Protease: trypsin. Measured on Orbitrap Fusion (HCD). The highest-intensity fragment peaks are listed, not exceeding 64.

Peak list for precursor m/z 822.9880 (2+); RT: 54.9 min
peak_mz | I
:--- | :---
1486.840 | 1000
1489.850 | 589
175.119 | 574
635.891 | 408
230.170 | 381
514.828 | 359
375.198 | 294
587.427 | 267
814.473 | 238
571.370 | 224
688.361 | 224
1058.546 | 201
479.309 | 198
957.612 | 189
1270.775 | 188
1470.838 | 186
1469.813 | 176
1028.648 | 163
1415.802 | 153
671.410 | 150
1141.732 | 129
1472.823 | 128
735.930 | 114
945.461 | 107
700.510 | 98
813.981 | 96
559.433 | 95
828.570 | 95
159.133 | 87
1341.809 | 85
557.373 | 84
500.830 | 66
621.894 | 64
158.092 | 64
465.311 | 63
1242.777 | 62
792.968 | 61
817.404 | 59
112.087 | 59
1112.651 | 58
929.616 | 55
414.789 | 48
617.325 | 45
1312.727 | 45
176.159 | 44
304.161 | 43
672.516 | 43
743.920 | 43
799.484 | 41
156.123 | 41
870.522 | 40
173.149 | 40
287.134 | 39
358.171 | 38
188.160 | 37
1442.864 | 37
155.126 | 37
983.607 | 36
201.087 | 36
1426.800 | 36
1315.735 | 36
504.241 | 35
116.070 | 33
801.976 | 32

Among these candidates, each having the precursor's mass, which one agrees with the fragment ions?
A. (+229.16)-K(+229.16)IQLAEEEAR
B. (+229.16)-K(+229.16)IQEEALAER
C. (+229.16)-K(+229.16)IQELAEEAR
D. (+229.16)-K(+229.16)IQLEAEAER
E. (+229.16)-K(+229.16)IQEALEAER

(+229.16)-K(+229.16)IQEALEAER, choice E. In terms of matched b and y ions, the counts are 15 for A, 17 for B, 17 for C, 18 for D and 22 for E.

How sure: 0.99
Interpreted peaks:
* 112.087 = R-NH3 immonium
* 158.092 = y1-NH3
* 175.119 = y1
* 201.087 = int EA
* 230.170 = tag ion
* 287.134 = y2-NH3
* 304.161 = y2
* 358.171 = y3-NH3
* 375.198 = y3
* 504.241 = y4
* 514.828 = b5 2+
* 559.433 = a1
* 571.370 = b6 2+
* 587.427 = b1
* 617.325 = y5
* 635.891 = b7 2+
* 671.410 = b8 2+
* 672.516 = a2
* 688.361 = y6
* 700.510 = b2
* 735.930 = b9 2+
* 813.981 = prec-H2O 2+
* 814.473 = prec-NH3 2+
* 817.404 = y7
* 828.570 = b3
* 929.616 = a4
* 945.461 = y8
* 957.612 = b4
* 1028.648 = b5
* 1058.546 = y9
* 1141.732 = b6
* 1242.777 = a7
* 1270.775 = b7
* 1341.809 = b8